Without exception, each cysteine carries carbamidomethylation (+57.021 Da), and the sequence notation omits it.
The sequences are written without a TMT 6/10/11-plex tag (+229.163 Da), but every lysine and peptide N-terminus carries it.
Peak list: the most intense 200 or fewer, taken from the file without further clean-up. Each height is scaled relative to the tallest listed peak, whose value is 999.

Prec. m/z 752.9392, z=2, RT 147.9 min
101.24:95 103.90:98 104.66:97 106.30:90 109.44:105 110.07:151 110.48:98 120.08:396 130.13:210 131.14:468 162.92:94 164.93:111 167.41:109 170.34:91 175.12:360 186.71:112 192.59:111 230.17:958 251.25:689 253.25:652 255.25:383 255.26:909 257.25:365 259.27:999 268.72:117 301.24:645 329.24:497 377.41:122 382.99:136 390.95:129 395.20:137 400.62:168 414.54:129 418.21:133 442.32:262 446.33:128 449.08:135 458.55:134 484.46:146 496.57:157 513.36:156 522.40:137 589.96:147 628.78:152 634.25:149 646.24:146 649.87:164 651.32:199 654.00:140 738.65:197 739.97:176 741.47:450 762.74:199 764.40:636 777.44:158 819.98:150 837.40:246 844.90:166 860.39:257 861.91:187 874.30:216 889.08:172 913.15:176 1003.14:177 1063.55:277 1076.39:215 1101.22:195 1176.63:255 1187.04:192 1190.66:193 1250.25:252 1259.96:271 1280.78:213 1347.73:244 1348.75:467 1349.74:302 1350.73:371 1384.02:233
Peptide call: VLALDLGGTNFR
Certainty: near certain, 99%
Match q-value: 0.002
Species: Mytilus galloprovincialis
Marked peaks: 120.08 imm F; 130.13 reporter; 131.14 reporter; 175.12 y1; 230.17 cleaved tag; 301.24 a1; 329.24 b1; 442.32 b2; 513.36 b3; 651.32 y6; 741.47 b5; 764.40 y7; 1063.55 y10; 1176.63 y11

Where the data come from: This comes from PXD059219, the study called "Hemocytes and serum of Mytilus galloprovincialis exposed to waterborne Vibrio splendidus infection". Origin (species): Mytilus galloprovincialis. Experimental condition: run type: fraction series; material: hemocytes; tmt mix: 5 control and 5 Vibrio splendidus infected pools; fraction: high pH fraction 7. Enzyme: trypsin. Instrument for these spectra: LTQ Orbitrap Elite.